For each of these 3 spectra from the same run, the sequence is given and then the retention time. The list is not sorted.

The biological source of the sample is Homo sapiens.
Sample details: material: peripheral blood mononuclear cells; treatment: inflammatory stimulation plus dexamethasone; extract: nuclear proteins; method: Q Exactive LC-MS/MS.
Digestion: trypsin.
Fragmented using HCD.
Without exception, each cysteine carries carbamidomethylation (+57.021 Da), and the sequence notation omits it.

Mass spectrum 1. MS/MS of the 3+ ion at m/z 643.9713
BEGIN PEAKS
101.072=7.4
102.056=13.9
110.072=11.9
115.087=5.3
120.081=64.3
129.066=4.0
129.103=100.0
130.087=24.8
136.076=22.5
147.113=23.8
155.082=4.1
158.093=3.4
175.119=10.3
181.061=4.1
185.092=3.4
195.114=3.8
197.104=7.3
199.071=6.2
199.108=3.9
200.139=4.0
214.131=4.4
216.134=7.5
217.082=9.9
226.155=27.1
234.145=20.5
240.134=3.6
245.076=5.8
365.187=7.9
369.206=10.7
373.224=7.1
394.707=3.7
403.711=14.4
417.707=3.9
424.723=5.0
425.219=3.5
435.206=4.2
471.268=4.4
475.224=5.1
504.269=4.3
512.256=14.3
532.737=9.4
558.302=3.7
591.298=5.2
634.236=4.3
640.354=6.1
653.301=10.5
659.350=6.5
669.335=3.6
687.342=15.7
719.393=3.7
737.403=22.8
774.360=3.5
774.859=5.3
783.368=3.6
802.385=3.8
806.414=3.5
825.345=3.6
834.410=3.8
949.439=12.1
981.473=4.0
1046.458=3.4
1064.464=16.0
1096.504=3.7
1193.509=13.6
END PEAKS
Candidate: GRKESEFDDEPKFMSK (very strong)
Explained peaks: 102.056: immonium E, 120.081: immonium F, 129.103: y1-18, 130.087: y1-17, 147.113: y1, 197.104: b2-17, 199.071: internal ES-18, 214.131: b2, 216.134: y2-18, 217.082: internal ES, 226.155: internal PK, 234.145: y2, 245.076: internal DE, 365.187: y3, 369.206: y6^2, 373.224: internal PKF, 417.707: b7^2, 424.723: y7-18^2, 471.268: b4, 475.224: b8^2, 512.256: y4, 532.737: b9^2, 558.302: b5, 591.298: internal PKFMS, 640.354: y5, 659.350: a6, 669.335: b6-18, 687.342: b6, 719.393: y6-18, 737.403: y6, 774.360: b13-18^2, 774.859: b13-17^2, 783.368: b13^2, 806.414: a7, 834.410: b7, 949.439: b8, 981.473: y8, 1046.458: b9-18, 1064.464: b9, 1096.504: y9, 1193.509: b10
RT (min): 17.3

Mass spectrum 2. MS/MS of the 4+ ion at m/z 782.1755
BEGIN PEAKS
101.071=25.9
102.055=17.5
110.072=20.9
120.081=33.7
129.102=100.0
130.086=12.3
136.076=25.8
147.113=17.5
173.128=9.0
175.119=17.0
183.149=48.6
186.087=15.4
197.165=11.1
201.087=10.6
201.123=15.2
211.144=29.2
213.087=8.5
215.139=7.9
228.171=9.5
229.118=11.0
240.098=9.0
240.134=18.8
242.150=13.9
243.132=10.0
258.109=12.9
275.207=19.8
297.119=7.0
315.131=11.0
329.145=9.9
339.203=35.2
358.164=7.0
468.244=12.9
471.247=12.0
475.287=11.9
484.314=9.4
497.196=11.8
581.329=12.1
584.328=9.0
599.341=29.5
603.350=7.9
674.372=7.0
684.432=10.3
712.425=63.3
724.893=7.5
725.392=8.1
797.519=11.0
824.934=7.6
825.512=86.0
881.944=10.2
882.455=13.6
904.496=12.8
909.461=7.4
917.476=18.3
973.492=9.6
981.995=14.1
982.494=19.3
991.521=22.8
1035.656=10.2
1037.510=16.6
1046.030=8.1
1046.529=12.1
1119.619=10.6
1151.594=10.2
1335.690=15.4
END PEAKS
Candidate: KLELDILPLQEANAELSEKSGMLQAEKK (very strong)
Explained peaks: 101.071: immonium Q, 102.055: immonium E, 129.102: y1-18, 130.086: y1-17, 147.113: y1, 275.207: y2, 297.119: internal EAN-18, 315.131: internal EAN, 329.145: internal QEA, 339.203: internal PLQ, 358.164: internal ELD, 468.244: internal PLQE, 471.247: internal LELD, 475.287: y4, 484.314: b4, 581.329: b5-18, 599.341: b5, 603.350: y5, 684.432: a6, 712.425: b6, 724.893: y13^2, 725.392: y13^2+i, 797.519: a7, 824.934: y15^2, 825.512: b7, 881.944: y16^2, 904.496: y8, 917.476: y17^2, 973.492: y18-17^2, 981.995: y18^2, 982.494: y18^2+i, 991.521: y9, 1035.656: b9, 1037.510: y19-17^2, 1046.030: y19^2, 1046.529: y19^2+i, 1119.619: y10, 1335.690: y12
RT (min): 164.8

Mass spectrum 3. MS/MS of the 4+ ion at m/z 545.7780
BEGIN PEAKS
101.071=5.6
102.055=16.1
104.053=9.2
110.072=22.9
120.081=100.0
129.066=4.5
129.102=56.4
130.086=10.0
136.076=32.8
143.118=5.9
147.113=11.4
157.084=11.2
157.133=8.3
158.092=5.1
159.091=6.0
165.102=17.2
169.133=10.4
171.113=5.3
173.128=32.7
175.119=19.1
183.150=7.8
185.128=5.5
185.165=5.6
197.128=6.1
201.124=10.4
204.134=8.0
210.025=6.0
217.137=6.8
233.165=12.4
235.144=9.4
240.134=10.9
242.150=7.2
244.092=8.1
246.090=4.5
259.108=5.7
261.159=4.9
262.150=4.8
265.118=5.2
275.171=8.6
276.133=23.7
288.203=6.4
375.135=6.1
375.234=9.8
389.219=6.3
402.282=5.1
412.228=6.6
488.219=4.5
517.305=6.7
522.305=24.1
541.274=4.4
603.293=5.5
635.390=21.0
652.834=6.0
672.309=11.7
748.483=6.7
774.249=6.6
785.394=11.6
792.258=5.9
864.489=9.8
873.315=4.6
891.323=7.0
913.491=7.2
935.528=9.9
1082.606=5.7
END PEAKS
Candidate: FQIMNEIVYEKIMEHAGK (very strong)
Explained peaks: 101.071: immonium Q, 102.055: immonium E, 104.053: immonium M, 110.072: immonium H, 120.081: immonium F, 129.102: y1-18, 130.086: y1-17, 136.076: immonium Y, 147.113: y1, 204.134: y2, 259.108: b2-17, 275.171: y3, 276.133: b2, 375.135: internal MNE, 389.219: b3, 412.228: y4, 488.219: internal IMNE, 541.274: y5, 603.293: y10^2, 652.834: y11^2, 672.309: y6, 785.394: y7, 913.491: y8
RT (min): 150.1